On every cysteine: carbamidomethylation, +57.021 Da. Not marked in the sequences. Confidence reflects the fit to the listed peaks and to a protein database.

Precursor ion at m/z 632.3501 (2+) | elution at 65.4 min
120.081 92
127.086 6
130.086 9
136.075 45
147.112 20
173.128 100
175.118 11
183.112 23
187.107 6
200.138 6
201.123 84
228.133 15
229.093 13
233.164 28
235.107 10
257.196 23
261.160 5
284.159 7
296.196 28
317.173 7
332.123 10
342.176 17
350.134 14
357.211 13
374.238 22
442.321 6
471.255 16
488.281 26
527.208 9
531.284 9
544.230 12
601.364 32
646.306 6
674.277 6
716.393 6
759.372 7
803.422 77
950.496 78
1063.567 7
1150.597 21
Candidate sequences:
* ISIFSDLNNLK - very high
Modifications: none
Precursor mass error: -1.1 ppm
Explained intensity: 83%
Bonds covered: 9 of 10
Precursor neutral mass: 1262.686 Da
Identified fragments:
120.081 92 imm. F
127.086 6 unassigned
130.086 9 y1-NH3
136.075 45 unassigned
147.112 20 y1
173.128 100 a2
175.118 11 unassigned
183.112 23 b2-H2O
187.107 6 unassigned
200.138 6 LN-CO internal
201.123 84 b2
228.133 15 LN internal
229.093 13 NN internal
233.164 28 IF-CO internal
235.107 10 FS internal
257.196 23 unassigned
261.160 5 IF internal
284.159 7 unassigned
296.196 28 b3-H2O
317.173 7 unassigned
332.123 10 FSD-H2O internal
342.176 17 LNN internal
350.134 14 FSD internal
357.211 13 y3-NH3
374.238 22 y3
442.321 6 unassigned
471.255 16 y4-NH3
488.281 26 y4
527.208 9 unassigned
531.284 9 unassigned
544.230 12 unassigned
601.364 32 y5
646.306 6 unassigned
674.277 6 unassigned
716.393 6 y6
759.372 7 unassigned
803.422 77 y7
950.496 78 y8
1063.567 7 y9
1150.597 21 y10

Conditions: Conditions of this sample: material: cell pellet. The proteins were cleaved with trypsin. The instrument was Q Exactive.